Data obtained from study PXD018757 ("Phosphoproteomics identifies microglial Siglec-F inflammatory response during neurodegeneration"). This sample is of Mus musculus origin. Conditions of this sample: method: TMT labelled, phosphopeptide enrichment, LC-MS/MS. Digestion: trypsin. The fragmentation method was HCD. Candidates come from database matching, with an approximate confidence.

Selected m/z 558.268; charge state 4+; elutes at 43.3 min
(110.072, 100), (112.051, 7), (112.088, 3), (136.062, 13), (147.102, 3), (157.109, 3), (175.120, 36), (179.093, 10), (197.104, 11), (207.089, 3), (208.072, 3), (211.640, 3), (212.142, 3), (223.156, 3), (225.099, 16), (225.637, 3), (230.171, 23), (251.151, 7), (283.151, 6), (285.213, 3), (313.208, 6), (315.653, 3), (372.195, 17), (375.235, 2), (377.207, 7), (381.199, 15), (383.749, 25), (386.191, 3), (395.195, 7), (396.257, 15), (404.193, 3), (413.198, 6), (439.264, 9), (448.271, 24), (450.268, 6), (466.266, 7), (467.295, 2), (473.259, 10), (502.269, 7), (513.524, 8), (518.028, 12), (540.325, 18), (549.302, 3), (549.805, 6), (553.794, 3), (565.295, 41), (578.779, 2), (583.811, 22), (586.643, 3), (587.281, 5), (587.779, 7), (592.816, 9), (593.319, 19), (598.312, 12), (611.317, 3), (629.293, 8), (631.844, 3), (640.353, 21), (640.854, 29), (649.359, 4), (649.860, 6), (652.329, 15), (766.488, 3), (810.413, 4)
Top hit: [TMT6plex]-M[Oxidation]HDS[Phospho]HLSSDEPK[TMT6plex]HR - 0.60; [TMT6plex]-M[Oxidation]HDSHLS[Phospho]SDEPK[TMT6plex]HR - 0.30; [TMT6plex]-M[Oxidation]HDSHLSS[Phospho]DEPK[TMT6plex]HR - 0.05
Same sequence; the site is what is uncertain.
Protein match: Excitatory amino acid transporter 2 (Slc1a2, P43006); Residues: 18-31; Protein's organism: Mus musculus; Neutral mass: 2229.043 Da
Assigned peaks (top candidate):
110.072: imm H
565.295: b3-CH4SO
175.120: y1
640.854: y9-H2O^2 isotope
383.749: y4^2
448.271: y5^2
230.171: tag ion
583.811: y8-H2O^2
640.353: y9-H2O^2
592.816: y8^2
439.264: y5-H2O^2
629.293: b3
377.207: b1
251.151: int HL
450.268: b2-CH4SO
649.359: y9^2
157.109: y1-H2O
223.156: int HL-CO
549.302: y7^2
766.488: y4
112.088: imm R-NH3
375.235: y4-NH3^2